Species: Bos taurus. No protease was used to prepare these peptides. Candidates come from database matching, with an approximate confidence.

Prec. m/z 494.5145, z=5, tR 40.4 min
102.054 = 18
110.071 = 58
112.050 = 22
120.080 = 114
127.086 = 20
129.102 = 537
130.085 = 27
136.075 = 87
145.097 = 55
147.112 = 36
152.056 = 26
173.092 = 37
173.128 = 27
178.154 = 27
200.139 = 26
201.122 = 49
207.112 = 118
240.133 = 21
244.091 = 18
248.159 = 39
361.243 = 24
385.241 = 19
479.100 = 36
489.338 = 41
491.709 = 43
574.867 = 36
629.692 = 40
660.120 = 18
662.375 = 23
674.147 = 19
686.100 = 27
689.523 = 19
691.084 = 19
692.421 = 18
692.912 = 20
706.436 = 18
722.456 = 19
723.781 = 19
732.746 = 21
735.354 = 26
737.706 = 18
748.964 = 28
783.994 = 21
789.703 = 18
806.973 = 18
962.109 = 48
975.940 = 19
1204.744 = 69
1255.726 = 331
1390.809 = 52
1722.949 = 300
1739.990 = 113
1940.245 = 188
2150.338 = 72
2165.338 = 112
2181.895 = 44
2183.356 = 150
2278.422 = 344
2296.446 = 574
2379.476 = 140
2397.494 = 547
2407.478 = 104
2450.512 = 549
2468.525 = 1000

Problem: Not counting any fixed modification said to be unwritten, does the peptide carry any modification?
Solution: None.

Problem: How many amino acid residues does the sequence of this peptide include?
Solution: The peptide is 21 residues long.

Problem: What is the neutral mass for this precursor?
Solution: 2467.536 Da, calculated as (m/z − 1.00728) × 5.

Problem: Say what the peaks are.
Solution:
prec 2468.525
y19 2296.446
y20 2397.494
y1-18 129.102
y19-18 2278.422
y16 1940.245
y18 2183.356
y20-18 2379.476
y18-18 2165.338
a2 145.097
y16-17^2 962.109
y4 489.338
y2 248.159
b2 173.092
y1 147.112
b13^2 748.964
y1-17 130.085
y3 361.243
b12^2 692.421

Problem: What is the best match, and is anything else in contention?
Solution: ATLKDITRRLKSIKNIQKITK
ID confidence: secure

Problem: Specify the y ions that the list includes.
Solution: y1, y2, y3, y4, y16, y18, y19 and y20.

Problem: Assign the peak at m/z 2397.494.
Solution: The peak at m/z 2397.494 comes from y20, that is, the last 20 residues (TLKDITRRLKSIKNIQKITK), charge 1+.

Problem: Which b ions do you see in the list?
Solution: b2, b12 and b13.